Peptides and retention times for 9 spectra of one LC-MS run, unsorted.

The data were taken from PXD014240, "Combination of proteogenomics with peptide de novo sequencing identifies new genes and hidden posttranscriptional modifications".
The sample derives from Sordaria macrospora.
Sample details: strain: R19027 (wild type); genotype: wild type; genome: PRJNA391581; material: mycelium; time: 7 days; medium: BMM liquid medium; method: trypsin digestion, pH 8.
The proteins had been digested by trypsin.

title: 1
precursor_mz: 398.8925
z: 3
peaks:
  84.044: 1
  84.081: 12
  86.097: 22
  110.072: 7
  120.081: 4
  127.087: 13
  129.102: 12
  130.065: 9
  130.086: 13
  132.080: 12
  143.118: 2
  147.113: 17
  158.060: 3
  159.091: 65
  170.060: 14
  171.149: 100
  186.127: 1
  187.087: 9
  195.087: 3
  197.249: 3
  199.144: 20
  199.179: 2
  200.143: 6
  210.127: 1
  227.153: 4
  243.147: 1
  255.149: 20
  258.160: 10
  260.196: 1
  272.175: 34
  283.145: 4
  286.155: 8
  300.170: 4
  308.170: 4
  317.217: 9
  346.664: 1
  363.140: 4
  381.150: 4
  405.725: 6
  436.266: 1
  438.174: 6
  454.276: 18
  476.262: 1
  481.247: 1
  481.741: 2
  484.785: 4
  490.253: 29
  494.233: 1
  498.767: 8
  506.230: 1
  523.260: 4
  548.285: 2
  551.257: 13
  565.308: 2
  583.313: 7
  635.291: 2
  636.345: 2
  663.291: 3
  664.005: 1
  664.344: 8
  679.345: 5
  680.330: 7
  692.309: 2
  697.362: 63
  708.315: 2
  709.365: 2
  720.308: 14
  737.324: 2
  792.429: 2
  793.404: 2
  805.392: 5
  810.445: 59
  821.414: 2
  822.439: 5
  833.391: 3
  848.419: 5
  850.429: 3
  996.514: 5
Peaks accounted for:
84.04	Imm-E-H2O
84.08	Imm-K-NH3
86.10	Imm-L/I
110.07	Imm-H
129.10	y1-H2O
130.09	y1-NH3
147.11	y1
159.09	Imm-W
171.15	a2
195.09	HG internal
199.14	b2
258.16	VW-CO internal
260.20	y2
272.18	WL-CO internal
286.16	VW internal
300.17	WL internal
308.17	HGI internal
317.22	y3
363.14	NEH-H2O internal
381.15	NEH internal
405.73	y7^2
436.27	y4-H2O
438.17	NEHG internal
454.28	y4
490.25	y8-NH3^2
494.23	LNEH internal
498.77	y8^2
565.31	y5-H2O
583.31	y5
679.35	y6-H2O
680.33	y6-NH3
697.36	y6
792.43	y7-H2O
810.45	y7
996.51	y8
Call: VVWLNEHGIK
Confidence: 0.99
Elution time: 33.6 minutes

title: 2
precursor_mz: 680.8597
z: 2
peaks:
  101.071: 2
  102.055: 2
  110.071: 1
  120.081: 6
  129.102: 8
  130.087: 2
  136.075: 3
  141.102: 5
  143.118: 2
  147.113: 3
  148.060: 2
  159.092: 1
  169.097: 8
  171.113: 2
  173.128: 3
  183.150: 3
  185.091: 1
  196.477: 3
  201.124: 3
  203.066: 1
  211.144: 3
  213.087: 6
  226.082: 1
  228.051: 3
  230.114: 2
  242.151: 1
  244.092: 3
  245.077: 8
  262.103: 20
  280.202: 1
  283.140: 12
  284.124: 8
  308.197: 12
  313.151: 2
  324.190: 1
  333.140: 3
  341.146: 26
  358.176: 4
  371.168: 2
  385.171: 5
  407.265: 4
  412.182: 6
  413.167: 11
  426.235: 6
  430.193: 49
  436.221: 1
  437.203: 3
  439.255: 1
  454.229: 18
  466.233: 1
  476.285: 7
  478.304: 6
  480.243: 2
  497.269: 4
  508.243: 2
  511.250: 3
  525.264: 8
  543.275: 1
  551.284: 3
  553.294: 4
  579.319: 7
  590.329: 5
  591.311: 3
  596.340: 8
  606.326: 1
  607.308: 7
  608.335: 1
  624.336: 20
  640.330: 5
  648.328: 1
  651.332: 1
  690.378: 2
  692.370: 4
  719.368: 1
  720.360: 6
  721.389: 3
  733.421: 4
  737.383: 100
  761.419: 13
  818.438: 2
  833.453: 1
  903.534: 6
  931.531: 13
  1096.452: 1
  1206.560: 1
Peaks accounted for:
101.07	Imm-Q
102.06	Imm-E
141.10	AP-CO internal
143.12	a2
148.06	y1
169.10	AP internal
171.11	b2
183.15	LP-CO internal
185.09	PD-CO internal
211.14	LP internal
213.09	PD internal
242.15	QL internal
244.09	y2-H2O
245.08	y2-NH3
262.10	y2
283.14	PAN internal
284.12	APD internal
308.20	LPP internal
333.14	y3
341.15	PDQ internal
412.18	y4-H2O
413.17	y4-NH3
430.19	y4
454.23	PDQL internal
476.29	PPLPA internal
511.25	b5
525.26	y5-H2O
543.28	y5
551.28	PDQLP internal
590.33	PPLPAN internal
596.34	a6
606.33	b6-H2O
607.31	b6-NH3
624.34	b6
640.33	y6
719.37	y7-H2O
720.36	y7-NH3
721.39	b7
737.38	y7
818.44	b8
903.53	a9
931.53	b9
Call: VAPDQLPPLPANE
Confidence: 0.99
Elution time: 65.4 minutes

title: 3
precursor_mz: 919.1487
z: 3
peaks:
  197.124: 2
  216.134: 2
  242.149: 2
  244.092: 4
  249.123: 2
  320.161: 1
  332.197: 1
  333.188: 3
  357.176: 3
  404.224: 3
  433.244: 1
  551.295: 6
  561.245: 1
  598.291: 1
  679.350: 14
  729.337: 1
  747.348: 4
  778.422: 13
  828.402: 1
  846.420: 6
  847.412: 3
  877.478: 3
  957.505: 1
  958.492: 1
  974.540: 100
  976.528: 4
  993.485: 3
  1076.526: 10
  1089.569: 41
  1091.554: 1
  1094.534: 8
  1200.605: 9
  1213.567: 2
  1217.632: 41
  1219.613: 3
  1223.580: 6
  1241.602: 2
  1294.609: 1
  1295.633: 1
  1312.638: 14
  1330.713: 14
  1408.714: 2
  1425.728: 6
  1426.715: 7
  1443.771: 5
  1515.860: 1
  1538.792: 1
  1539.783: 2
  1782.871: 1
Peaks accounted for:
216.13	b2
242.15	IQ internal
244.09	QD internal
249.12	FT internal
320.16	TFA internal
332.20	FAL internal
333.19	y3
357.18	IQD internal
404.22	y4
433.24	SVVF internal
551.30	y5
561.25	b5
679.35	y6
729.34	b7-H2O
747.35	b7
778.42	y7
828.40	b8-H2O
846.42	b8
877.48	y8
957.51	y9-NH3
974.54	y9
993.49	b9
1076.53	b10-H2O
1089.57	y10
1094.53	b10
1200.61	y11-NH3
1217.63	y11
1223.58	b11-H2O
1241.60	b11
1294.61	b12-H2O
1295.63	b12-NH3
1312.64	b12
1330.71	y12
1408.71	b13-NH3
1425.73	b13
1443.77	y13
1538.79	b14
1539.78	b14 iso1
Call: SKTEDSVVFTFALIQDPVVQFASAR
Confidence: 0.99
Elution time: 98.5 minutes

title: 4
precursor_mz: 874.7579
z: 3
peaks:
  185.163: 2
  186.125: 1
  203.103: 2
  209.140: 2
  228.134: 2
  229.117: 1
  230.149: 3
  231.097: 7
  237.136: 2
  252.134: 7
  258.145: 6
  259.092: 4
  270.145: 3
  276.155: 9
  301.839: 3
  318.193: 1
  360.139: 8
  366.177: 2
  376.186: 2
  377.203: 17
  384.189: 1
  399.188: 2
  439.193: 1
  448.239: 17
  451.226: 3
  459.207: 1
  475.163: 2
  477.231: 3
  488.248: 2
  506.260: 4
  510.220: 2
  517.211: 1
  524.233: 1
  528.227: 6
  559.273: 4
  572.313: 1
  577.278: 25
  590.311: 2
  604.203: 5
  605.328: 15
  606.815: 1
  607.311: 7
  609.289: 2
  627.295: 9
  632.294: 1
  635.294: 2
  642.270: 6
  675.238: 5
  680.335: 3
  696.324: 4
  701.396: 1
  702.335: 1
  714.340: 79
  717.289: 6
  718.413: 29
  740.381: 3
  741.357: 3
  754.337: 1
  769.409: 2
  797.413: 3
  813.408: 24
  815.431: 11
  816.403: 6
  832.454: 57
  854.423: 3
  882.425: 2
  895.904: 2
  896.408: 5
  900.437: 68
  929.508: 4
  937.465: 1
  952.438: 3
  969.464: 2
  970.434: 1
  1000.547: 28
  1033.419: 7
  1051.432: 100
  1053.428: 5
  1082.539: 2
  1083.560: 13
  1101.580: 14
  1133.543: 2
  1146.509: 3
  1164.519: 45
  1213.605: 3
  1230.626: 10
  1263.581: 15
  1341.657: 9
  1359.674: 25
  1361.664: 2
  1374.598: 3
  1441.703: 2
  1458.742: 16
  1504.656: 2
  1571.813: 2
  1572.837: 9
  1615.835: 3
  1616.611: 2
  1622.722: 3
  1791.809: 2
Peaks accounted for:
203.10	TE-CO internal
209.14	VH-CO internal
228.13	IN internal
229.12	EV internal
230.15	b2
231.10	TE internal
237.14	VH internal
252.13	PAT-H2O internal
258.15	y2-H2O
259.09	EE internal
270.15	PAT internal
276.16	y2
360.14	TEE internal
366.18	VHE internal
376.19	FEV internal
377.20	y3
384.19	NPAT internal
399.19	PATE internal
439.19	HEAT internal
448.24	y4
459.21	TEEV internal
475.16	C[Trioxidation]SVH internal
477.23	TFEV internal
488.25	b4-H2O
506.26	b4
517.21	y9-H2O^2
528.23	PATEE internal
559.27	y5-H2O
577.28	y5
605.33	b5
606.82	b11-H2O^2
607.31	b11-NH3^2
627.30	PATEEV internal
632.29	y11^2
680.34	b12^2
696.32	y6-H2O
714.34	y6
718.41	b6
813.41	y7
815.43	b7-NH3
832.45	b7
882.43	y8-H2O
895.90	y16^2
900.44	y8
929.51	b8
1000.55	b9
1033.42	y9-H2O
1051.43	y9
1101.58	b10
1146.51	y10-H2O
1164.52	y10
1213.61	b11-NH3
1230.63	b11
1263.58	y11
1341.66	b12-H2O
1359.67	b12
1374.60	y12-H2O
1441.70	b13-NH3
1458.74	b13
1504.66	y13-NH3
1571.81	b14
1622.72	y14
Call: KTFEVINPATEEVIC[Trioxidation]SVHEATEK
Confidence: 0.90
Elution time: 61.7 minutes

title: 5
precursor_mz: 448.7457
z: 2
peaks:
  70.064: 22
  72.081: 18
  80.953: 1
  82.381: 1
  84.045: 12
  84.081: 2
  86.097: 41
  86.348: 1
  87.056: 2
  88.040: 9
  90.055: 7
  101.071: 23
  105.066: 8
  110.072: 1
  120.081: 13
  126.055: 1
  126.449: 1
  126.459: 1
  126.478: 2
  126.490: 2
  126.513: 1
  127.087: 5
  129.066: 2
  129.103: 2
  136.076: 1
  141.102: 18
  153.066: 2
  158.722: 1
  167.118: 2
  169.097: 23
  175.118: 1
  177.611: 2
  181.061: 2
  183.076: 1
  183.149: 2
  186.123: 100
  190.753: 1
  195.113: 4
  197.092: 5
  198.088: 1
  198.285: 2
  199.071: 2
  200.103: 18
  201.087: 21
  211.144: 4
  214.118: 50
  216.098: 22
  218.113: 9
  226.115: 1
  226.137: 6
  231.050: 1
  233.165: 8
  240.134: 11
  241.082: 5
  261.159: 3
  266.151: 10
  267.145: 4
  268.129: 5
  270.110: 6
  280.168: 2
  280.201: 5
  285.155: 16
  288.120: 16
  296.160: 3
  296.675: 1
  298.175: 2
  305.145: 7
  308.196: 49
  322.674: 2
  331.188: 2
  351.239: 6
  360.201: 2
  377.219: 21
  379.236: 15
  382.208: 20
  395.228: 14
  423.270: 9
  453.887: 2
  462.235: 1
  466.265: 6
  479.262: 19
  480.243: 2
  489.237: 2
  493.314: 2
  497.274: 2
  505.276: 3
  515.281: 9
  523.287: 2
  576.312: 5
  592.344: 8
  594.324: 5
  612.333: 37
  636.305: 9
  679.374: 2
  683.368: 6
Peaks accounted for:
70.06	Imm-P
72.08	Imm-V
84.05	Imm-Q-NH3
86.10	Imm-L/I
87.06	a1
90.06	y1
101.07	Imm-Q
141.10	AP-CO internal
167.12	PP-CO internal
169.10	AP internal
183.15	PL-CO internal
186.12	a2
195.11	PP internal
197.09	b2-NH3
198.09	SQ-H2O internal
200.10	y2-H2O
201.09	y2-NH3
211.14	PL internal
214.12	b2
216.10	SQ internal
218.11	y2
266.15	APP internal
267.15	b3-H2O
268.13	b3-NH3
285.16	b3
288.12	y3-NH3
298.18	PLS internal
305.15	y3
308.20	PPL internal
382.21	b4
395.23	PPLS internal
462.24	b5-NH3
479.26	b5
497.27	y5-H2O
515.28	y5
523.29	PPLSQ internal
592.34	b6
594.32	y6-H2O
612.33	y6
679.37	b7
683.37	y7
Call: NVAPPLSQA
Confidence: 0.99
Elution time: 37.3 minutes

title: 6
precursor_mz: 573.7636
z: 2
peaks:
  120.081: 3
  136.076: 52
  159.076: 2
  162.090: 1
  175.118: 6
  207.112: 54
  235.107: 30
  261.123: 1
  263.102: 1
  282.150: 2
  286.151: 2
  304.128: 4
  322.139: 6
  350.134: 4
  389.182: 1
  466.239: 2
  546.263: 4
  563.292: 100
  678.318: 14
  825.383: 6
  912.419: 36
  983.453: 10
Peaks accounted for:
120.08	Imm-F
136.08	Imm-Y
159.08	AS internal
175.12	y1
207.11	a2
235.11	b2
261.12	PY internal
263.10	FD internal
282.15	y4^2
286.15	y2-NH3
304.13	b3-H2O
322.14	b3
350.13	SFD internal
389.18	PYQ internal
466.24	y3
546.26	y4-NH3
563.29	y4
678.32	y5
825.38	y6
912.42	y7
983.45	y8
Call: YASFDPYQR
Confidence: 0.99
Elution time: 33.8 minutes

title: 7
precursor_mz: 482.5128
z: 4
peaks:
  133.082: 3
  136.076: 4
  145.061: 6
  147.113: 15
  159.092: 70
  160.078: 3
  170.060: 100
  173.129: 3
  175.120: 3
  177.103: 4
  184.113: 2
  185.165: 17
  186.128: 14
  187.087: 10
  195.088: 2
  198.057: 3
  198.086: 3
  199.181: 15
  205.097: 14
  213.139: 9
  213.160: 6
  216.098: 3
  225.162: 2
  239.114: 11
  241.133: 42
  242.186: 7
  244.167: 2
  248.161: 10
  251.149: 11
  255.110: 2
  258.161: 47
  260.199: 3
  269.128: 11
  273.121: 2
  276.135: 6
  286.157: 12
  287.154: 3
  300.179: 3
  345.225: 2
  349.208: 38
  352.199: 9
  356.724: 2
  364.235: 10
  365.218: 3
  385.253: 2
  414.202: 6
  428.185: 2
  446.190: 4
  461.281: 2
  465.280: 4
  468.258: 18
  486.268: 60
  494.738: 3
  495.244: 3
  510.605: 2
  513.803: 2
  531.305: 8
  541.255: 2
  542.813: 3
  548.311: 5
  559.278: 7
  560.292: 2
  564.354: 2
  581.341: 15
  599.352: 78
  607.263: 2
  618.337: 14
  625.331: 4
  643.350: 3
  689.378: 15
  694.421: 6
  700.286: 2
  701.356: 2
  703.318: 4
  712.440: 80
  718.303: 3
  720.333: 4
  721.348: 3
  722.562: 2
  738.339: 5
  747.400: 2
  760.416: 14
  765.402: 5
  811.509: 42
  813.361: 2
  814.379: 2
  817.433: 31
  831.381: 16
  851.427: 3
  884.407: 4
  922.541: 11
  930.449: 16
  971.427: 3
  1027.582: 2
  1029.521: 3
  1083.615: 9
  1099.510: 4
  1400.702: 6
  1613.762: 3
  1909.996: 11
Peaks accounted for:
145.06	GS internal
147.11	y1
159.09	Imm-W
185.17	VL-CO internal
198.09	SQ-H2O internal
213.16	VL internal
216.10	SQ internal
239.11	HT internal
242.19	LK internal
248.16	y2
251.15	LH internal
255.11	GSQ-H2O internal
258.16	a2
273.12	GSQ internal
286.16	b2
300.18	y5^2
349.21	y3
352.20	LHT internal
356.72	y6^2
364.24	ILH internal
414.20	b7-NH3^2
446.19	KDSN[Deamidated] internal
461.28	y8-H2O^2
465.28	ILHT internal
468.26	y4-H2O
486.27	y4
494.74	b9^2
513.80	y9^2
581.34	y5-H2O
599.35	y5
625.33	b5-NH3
643.35	y12^2
694.42	y6-H2O
712.44	y6
811.51	y7
884.41	b8-NH3
922.54	y8-NH3
1083.62	y10
1099.51	b10-NH3
1400.70	y13
Call: WVLKDSN[Deamidated]GSQVILHTTK
Confidence: 0.95
Elution time: 43.8 minutes

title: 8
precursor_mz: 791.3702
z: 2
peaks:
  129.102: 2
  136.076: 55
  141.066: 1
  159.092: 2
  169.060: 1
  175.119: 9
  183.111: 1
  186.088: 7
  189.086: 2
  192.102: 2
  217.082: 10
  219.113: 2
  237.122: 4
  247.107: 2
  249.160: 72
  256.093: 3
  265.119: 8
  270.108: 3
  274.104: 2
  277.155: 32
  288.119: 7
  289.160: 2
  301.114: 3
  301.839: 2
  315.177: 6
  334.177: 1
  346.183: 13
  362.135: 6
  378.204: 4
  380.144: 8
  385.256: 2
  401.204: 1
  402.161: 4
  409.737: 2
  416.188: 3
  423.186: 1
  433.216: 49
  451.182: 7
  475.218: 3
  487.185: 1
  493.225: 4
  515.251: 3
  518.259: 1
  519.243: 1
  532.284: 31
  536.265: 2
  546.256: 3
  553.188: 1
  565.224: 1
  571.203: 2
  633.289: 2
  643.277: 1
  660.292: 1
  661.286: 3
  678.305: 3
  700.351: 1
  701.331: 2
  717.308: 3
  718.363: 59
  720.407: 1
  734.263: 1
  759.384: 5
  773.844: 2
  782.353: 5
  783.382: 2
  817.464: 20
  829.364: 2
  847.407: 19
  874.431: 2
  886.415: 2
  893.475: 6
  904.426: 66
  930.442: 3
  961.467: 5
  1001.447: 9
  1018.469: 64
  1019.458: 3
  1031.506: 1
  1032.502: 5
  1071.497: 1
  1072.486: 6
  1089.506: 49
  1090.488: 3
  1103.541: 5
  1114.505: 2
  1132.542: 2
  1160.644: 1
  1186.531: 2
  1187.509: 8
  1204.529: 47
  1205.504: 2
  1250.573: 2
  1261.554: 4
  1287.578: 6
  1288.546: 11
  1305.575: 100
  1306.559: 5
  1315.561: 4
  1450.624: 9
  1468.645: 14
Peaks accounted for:
136.08	Imm-Y
159.09	Imm-W
175.12	y1
186.09	AN internal
189.09	TD-CO internal
217.08	TD internal
237.12	YT-CO internal
247.11	YT-H2O internal
249.16	a2
265.12	YT internal
270.11	TDA-H2O internal
277.16	b2
288.12	TDA internal
289.16	y2
301.11	DAN internal
346.18	y3
362.14	YTD-H2O internal
378.20	b3
380.14	YTD internal
402.16	TDAN internal
416.19	y4-NH3
433.22	y4
451.18	YTDA internal
475.22	b4-H2O
493.23	b4
515.25	y5-NH3
532.28	y5
546.26	b5-H2O
660.29	b6-H2O
661.29	b6-NH3
678.31	b6
700.35	y6-H2O
701.33	y6-NH3
718.36	y6
847.41	y7
886.42	y8-H2O
904.43	y8
1001.45	y9-NH3
1018.47	y9
1071.50	y10-H2O
1072.49	y10-NH3
1089.51	y10
1186.53	y11-H2O
1187.51	y11-NH3
1204.53	y11
1287.58	y12-H2O
1288.55	y12-NH3
1305.58	y12
1450.62	y13-H2O
1468.65	y13
Call: IYTDANGEWVSGNR
Confidence: 0.99
Elution time: 36.7 minutes

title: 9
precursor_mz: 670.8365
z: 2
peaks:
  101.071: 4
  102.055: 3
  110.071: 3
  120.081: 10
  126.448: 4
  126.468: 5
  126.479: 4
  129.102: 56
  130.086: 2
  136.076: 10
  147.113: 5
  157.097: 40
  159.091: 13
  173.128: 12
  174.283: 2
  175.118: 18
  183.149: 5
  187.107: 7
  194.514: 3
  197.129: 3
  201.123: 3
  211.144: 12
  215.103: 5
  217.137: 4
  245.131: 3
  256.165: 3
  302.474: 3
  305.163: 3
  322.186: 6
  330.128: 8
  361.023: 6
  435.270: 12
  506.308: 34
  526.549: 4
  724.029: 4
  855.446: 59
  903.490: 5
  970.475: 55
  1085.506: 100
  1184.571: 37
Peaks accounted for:
120.08	Imm-F
129.10	a2
136.08	Imm-Y
157.10	b2
159.09	Imm-W
175.12	y1
187.11	VD-CO internal
215.10	VD internal
256.17	b3
305.16	y2-NH3
322.19	y2
330.13	VDD internal
435.27	y3
506.31	y4
855.45	y6
970.48	y7
1085.51	y8
1184.57	y9
Call: GVVDDWYALFR
Confidence: 0.99
Elution time: 89.7 minutes